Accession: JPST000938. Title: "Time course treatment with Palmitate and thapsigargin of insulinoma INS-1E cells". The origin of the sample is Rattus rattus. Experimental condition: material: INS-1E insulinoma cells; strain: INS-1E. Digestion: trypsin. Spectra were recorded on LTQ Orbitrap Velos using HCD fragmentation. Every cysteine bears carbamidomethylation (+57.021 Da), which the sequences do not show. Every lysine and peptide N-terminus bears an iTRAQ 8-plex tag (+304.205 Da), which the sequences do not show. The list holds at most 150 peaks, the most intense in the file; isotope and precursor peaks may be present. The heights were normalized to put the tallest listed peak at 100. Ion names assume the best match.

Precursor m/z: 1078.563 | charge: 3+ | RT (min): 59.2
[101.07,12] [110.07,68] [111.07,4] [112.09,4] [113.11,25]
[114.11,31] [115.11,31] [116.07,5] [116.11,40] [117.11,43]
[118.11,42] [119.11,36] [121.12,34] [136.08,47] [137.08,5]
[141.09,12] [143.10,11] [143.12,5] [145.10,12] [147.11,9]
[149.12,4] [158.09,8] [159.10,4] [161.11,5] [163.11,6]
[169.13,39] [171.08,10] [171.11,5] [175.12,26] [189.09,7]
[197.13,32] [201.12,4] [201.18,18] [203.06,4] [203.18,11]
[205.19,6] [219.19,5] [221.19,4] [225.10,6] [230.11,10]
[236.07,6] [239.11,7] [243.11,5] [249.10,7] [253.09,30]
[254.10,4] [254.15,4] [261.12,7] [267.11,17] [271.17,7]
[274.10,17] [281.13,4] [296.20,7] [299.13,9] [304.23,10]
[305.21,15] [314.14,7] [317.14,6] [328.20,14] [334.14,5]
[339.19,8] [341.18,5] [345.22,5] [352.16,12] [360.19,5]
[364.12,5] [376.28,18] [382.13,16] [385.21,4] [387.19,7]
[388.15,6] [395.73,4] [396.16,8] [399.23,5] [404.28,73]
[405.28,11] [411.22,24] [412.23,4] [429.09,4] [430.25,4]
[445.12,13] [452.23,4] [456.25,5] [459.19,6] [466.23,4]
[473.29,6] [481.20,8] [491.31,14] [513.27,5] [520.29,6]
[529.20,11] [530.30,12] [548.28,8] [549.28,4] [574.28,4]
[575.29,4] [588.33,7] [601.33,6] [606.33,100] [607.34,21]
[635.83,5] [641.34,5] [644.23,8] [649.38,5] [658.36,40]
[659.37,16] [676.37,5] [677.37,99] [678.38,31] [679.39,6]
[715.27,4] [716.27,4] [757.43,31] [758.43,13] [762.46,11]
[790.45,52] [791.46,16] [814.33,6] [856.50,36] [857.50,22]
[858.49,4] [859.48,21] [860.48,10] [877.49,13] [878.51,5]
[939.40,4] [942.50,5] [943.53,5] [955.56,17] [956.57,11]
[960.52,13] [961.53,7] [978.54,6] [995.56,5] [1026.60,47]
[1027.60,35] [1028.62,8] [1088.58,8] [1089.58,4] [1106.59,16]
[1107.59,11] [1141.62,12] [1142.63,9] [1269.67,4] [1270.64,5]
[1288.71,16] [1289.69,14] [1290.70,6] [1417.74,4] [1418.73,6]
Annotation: 175.12 y1; 345.22 y3; 473.29 y5; 530.30 y6; 601.33 y7; 658.36 y8; 757.43 y9; 856.50 y10; 955.56 y11; 1026.60 y12; 1141.62 y13; 1288.71 y14; 1417.74 y15; 404.28 b1; 491.31 b2; 606.33 b3; 677.37 b4; 790.45 b5; 877.49 b6; 978.54 b7; 1106.59 b8; 1269.67 b9; 158.09 y1-NH3; 271.17 y2-NH3; 328.20 y3-NH3; 399.23 y4-NH3; 456.25 y5-NH3; 513.27 y6-NH3; 641.34 y8-NH3; 1270.64 y25-NH3(2+); 588.33 b3-H2O; 859.48 b6-H2O; 960.52 b7-H2O; 1088.58 b8-H2O; 376.28 a1; 649.38 a4; 762.46 a5; 143.12 int. AV-CO; 169.13 int. PV-CO; 171.08 int. ST-H2O; 171.11 int. AV; 189.09 int. ST; 197.13 int. PV; 201.12 int. IS; 203.06 int. SD; 225.10 int. DH-CO; 230.11 int. TQ; 239.11 int. HE-CO; 243.11 int. GAGG; 249.10 int. HE-H2O; 253.09 int. DH; 261.12 int. YP; 267.11 int. HE; 274.10 int. SDA; 296.20 int. PVV; 299.13 int. STQ-H2O; 317.14 int. STQ; 334.14 int. FDA; 352.16 int. VDH; 360.19 int. YPV; 364.12 int. DHE-H2O; 382.13 int. DHE; 385.21 int. DAVV; 387.19 int. SDAI; 411.22 int. PVVD; 481.20 int. VDHE; 529.20 int. DHEF; 548.28 int. PVVDH; 101.07 immonium Q; 110.07 immonium H; 112.09 immonium R-NH3; 136.08 immonium Y; 305.21 whole tag; 113.11 reporter ion; 114.11 reporter ion; 115.11 reporter ion; 116.11 reporter ion; 117.11 reporter ion; 118.11 reporter ion; 119.11 reporter ion; 121.12 reporter ion; 111.07 immonium H 13C; 137.08 immonium Y 13C; 254.10 int. DH 13C; 405.28 b1 13C; 412.23 int. PVVD 13C; 549.28 int. PVVDH 13C; 607.34 b3 13C; 659.37 y8 13C; 678.38 b4 13C; 679.39 b4 13C2; 758.43 y9 13C; 791.46 b5 13C; 857.50 y10 13C; 858.49 y10 13C2; 860.48 b6-H2O 13C; 878.51 b6 13C; 956.57 y11 13C; 961.53 b7-H2O 13C; 1027.60 y12 13C; 1028.62 y12 13C2; 1089.58 b8-H2O 13C; 1107.59 b8 13C; 1142.63 y13 13C; 1289.69 y14 13C; 1290.70 y14 13C2; 1418.73 y15 13C
Proposed peptide: VSDAISTQYPVVDHEFDAVVVGAGGAGLR 99%
Mods: only the fixed ones
Formula: C136[13C]7H225N38[15N]O46
Calculated mass: 3232.6671 Da
Matched intensity: 87%
Bond coverage: 22 of 28
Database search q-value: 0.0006
Order taken from the database: P10-H14, G25-A26, G27-L28